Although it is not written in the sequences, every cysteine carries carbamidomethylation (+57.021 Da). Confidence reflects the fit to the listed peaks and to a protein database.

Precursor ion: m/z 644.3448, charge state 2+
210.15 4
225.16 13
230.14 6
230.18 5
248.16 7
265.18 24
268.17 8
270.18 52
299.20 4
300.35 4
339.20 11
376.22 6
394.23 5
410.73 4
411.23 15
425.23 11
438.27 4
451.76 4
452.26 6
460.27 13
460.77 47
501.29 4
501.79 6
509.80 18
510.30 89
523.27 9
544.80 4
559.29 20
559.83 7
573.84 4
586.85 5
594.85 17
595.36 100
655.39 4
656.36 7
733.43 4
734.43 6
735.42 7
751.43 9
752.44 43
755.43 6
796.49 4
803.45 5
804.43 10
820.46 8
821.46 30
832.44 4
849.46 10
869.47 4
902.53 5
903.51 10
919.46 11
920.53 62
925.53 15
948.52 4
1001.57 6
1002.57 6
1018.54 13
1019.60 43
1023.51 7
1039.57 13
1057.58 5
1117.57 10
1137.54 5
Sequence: AVVVS[+79.9663]PK[+4.0251]EENK[+4.0251] (confidence 99%)
PTMs: phosphorylation on S5, a SILAC label on K7 and a SILAC label on K11 | Theoretical neutral mass: 1286.6723 Da | Error: +2.1 ppm | Bonds covered: 8 of 10 | Protein: Cyclin-K (CCNK, O75909) | Protein positions: 336-346 | Residues the ladder does not order: A1-V2, V4-S5
Annotated peaks: parent-H3PO4²⁺ = 595.36 | y9-H3PO4²⁺ = 510.30 | y8-H3PO4 = 920.53 | b3 = 270.18 | y8-H3PO4²⁺ = 460.77 | y9-H3PO4 = 1019.60 | y6 = 752.44 | y7-H3PO4 = 821.46 | y2 = 265.18 | y9²⁺ = 559.29 | y7-H3PO4²⁺ = 411.23 | b9-H3PO4 = 925.53 | b10-H3PO4 = 1039.57 | y9 = 1117.57 | y4 = 523.27 | y6-NH3 = 735.42 | y2-NH3 = 248.16 | y10-H3PO4²⁺ = 559.83 | b9 = 1023.51 | y6-H2O = 734.43 | y3-H2O = 376.22 | b10 = 1137.54 | y3 = 394.23 | PK[+4.0251] internal = 230.18 | b5-H3PO4 = 438.27 | b8-H3PO4 = 796.49 | y5 = 655.39

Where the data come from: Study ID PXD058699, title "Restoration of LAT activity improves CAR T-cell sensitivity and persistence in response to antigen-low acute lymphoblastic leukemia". Species of origin: Homo sapiens. Conditions of this sample: strain: Jurkat (CD22BBz CAR clone) co-incubated with NALM6; material: cells; time: 15 min co-incubation; extract: phosphopeptides (TiO2 and Fe-NTA enrichment); fraction: high pH fraction 6. Digestion: trypsin. For these measurements the instrument was Q Exactive HF-X and fragmentation was done by HCD.